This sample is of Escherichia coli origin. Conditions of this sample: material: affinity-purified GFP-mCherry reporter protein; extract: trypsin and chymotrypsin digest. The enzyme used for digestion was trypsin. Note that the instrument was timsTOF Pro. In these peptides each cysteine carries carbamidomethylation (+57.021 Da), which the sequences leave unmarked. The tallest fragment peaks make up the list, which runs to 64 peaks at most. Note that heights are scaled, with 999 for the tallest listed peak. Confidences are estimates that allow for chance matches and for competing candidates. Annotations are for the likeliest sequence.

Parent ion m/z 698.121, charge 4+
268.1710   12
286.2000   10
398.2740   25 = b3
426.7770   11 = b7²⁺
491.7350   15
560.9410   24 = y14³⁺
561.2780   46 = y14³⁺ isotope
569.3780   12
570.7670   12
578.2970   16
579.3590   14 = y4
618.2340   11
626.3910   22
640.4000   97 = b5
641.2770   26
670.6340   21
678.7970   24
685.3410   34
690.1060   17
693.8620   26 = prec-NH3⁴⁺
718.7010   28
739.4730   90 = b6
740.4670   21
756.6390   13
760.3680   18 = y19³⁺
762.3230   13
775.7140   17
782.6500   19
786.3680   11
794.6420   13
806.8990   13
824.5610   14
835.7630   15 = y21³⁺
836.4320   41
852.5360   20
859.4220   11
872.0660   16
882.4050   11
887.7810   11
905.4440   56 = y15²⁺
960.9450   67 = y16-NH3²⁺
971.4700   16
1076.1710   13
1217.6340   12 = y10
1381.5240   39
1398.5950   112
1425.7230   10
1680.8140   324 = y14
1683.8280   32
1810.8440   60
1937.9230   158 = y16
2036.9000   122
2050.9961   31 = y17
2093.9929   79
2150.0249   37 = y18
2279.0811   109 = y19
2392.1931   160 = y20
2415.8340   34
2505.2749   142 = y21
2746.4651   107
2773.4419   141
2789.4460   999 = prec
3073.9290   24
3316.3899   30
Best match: [Carbamyl]-LKILEVLQEPDNHHVSAEDLYKR
Reliability: 0.35
Measured neutral mass: 2788.455 Da